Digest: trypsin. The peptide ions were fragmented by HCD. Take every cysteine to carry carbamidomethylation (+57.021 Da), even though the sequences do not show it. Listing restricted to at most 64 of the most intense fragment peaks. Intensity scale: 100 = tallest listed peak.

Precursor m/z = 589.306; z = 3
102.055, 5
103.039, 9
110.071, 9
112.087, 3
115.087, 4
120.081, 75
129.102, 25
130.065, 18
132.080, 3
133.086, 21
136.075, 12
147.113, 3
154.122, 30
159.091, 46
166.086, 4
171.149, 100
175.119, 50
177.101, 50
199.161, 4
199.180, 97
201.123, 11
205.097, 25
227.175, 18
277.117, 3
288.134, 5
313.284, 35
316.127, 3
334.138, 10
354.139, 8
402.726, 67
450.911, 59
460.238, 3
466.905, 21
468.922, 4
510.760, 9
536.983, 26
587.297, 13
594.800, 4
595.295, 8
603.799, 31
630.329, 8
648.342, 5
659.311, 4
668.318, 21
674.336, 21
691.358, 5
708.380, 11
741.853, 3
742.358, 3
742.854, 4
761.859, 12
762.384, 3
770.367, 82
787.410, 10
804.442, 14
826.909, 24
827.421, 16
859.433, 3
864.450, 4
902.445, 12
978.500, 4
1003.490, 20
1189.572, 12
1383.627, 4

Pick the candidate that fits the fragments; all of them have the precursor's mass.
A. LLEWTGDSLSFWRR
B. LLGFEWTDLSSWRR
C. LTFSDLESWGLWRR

(B)

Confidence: firm, 99%
Assignments: 102.06 (E immonium), 112.09 (R-NH3 immonium), 120.08 (F immonium), 159.09 (W immonium), 175.12 (y1), 177.10 (GF-CO internal), 199.18 (a2), 201.12 (LS internal), 205.10 (GF internal), 227.18 (b2), 277.12 (FE internal), 288.13 (WT internal), 316.13 (EW internal), 334.14 (GFE internal), 402.73 (y6++), 460.24 (y7++), 510.76 (y8++), 587.30 (y4-NH3), 594.80 (y9-H2O++), 595.30 (y9-NH3++), 603.80 (y9++), 659.31 (y10-H2O++), 668.32 (y10++), 674.34 (y5-NH3), 691.36 (y5), 741.85 (y11++), 742.36 (y11++ iso1), 742.85 (y11++ iso2), 761.86 (y12-NH3++), 770.37 (y12++), 787.41 (y6-NH3), 804.44 (y6), 826.91 (y13++), 902.45 (y7-NH3), 1003.49 (y8-NH3), 1189.57 (y9-NH3)